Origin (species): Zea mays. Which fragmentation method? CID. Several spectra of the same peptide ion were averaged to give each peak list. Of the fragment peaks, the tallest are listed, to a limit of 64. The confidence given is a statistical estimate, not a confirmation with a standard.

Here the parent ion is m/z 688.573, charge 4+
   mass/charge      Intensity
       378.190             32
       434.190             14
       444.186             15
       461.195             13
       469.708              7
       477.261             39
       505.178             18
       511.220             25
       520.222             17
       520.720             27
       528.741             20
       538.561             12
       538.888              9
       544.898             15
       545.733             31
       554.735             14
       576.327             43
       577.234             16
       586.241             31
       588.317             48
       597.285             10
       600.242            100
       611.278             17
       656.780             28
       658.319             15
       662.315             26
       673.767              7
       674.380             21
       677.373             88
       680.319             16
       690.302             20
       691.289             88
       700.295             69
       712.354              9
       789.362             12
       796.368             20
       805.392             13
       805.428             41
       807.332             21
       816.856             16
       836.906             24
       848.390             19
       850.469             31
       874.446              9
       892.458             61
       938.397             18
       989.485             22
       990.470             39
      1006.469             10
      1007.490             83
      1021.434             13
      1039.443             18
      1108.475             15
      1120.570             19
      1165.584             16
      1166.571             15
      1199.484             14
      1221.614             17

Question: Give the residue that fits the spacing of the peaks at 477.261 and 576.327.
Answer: Between the peaks lies a gap of 99.066, matching valine (V), for which the residue mass is 99.068.

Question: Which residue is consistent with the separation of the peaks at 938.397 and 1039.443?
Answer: The spacing comes out at 101.046. That corresponds to threonine (T), residue mass 101.048.

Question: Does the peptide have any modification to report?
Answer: Yes, report carbamidomethylation on C11.

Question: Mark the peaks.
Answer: 378.19 -> y(4) | 461.20 -> internal-MTLD | 469.71 -> b(9) 2+ | 477.26 -> y(5) | 511.22 -> b(10)-H2O 2+ | 520.22 -> b(10) 2+ | 576.33 -> y(6) | 600.24 -> b(11) 2+ | 656.78 -> b(12) 2+ | 677.37 -> y(7) | 691.29 -> b(13)-H2O 2+ | 700.30 -> b(13) 2+ | 805.43 -> y(8) | 848.39 -> y(16)-NH3 2+ | 874.45 -> y(9)-H2O | 892.46 -> y(9) | 938.40 -> b(9) | 989.49 -> y(10)-H2O | 990.47 -> y(10)-NH3 | 1007.49 -> y(10) | 1021.43 -> b(10)-H2O | 1039.44 -> b(10) | 1120.57 -> y(11) | 1199.48 -> b(11) | 1221.61 -> y(12)

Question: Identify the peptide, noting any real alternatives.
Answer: GHGYHTDGLTC[Carbamidomethyl]LSMTLDSQTVVSGSK
Probability correct: 99%
Close rivals: none close

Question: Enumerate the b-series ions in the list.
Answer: b9, b10, b11, b12 and b13.

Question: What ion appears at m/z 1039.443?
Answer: The m/z 1039.443 peak is b(10), meaning the first 10 residues (GHGYHTDGLT), charge 1+.

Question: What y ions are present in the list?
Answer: y4, y5, y6, y7, y8, y9, y10, y11 and y12.